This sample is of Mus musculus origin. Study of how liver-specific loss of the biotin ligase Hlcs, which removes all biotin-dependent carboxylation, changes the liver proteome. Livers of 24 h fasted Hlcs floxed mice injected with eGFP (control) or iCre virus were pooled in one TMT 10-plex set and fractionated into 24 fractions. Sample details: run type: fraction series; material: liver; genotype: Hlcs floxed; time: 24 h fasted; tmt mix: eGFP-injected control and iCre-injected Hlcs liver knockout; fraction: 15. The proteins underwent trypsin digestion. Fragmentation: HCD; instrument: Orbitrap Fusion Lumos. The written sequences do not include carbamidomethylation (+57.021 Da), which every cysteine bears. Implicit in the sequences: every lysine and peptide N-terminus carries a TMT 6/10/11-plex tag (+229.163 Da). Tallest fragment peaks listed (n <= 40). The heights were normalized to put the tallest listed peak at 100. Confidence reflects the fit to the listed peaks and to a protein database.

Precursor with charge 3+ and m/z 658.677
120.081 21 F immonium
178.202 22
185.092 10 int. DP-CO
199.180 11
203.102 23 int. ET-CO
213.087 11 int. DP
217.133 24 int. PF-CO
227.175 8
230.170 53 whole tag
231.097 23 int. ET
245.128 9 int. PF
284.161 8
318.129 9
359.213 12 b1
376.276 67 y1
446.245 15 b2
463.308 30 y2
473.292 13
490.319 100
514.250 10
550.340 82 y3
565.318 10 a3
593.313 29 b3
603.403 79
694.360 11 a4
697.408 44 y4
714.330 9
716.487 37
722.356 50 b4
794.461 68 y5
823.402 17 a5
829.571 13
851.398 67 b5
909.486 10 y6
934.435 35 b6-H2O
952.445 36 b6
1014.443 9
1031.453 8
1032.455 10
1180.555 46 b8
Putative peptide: ESFEETLDPFSSK (99%)
Modified residues: only the fixed ones
Molecular formula: C83[13C]8H138N16[15N]2O30
Protein: Coagulation factor XIII A chain (F13a1, Q8BH61)
Residues: 572-584
Organism: Mus musculus
Residues the ladder does not order: none